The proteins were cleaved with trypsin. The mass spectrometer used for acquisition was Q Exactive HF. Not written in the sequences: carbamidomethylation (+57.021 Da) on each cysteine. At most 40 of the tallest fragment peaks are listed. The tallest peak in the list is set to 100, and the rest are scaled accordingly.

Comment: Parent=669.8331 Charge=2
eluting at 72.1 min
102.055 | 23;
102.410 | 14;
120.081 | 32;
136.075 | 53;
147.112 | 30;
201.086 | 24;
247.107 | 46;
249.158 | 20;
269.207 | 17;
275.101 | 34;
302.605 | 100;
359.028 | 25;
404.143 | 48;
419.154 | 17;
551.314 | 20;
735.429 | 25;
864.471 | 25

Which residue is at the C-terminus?
Lysine, K.

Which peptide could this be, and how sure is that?
(-17.03)-QYEAEAIQLYK (0.99)

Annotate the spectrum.
147.112 is y1, 551.314 is y4, 735.429 is y6, 864.471 is y7, 275.101 is b2, 404.143 is b3, 247.107 is a2, 201.086 is internal-EA, 102.055 is immonium E, 136.075 is immonium Y

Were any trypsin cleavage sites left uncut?
None were missed.

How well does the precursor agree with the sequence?
Theory gives m/z 669.8324; the error is then +1.0 ppm.

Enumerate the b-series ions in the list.
b2 and b3.